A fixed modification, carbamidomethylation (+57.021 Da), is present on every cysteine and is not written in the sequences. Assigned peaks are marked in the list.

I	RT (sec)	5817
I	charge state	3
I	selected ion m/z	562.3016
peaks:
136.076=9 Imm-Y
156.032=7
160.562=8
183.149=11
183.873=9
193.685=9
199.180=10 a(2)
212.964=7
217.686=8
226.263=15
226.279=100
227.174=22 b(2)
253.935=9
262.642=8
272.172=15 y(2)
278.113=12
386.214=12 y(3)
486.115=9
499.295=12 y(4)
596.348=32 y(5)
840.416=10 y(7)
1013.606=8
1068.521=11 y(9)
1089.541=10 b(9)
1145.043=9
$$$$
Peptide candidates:
* ILLYNLDEDPLNPR - very high
Mass error: -0.1 ppm | Bond coverage: 7 of 13 | Organism: Chlamydomonas reinhardtii | Order not fixed by the main ion series: L3-N5, L6-D7, E8-D9, P13-R14

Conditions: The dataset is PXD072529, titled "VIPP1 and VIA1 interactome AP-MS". The study covers Synechocystis sp. PCC 6803 and Chlamydomonas reinhardtii. Sample details: extract: co-immunoprecipitation eluate, in-gel trypsin digest. Enzyme: trypsin. MS2 fragmentation method: HCD.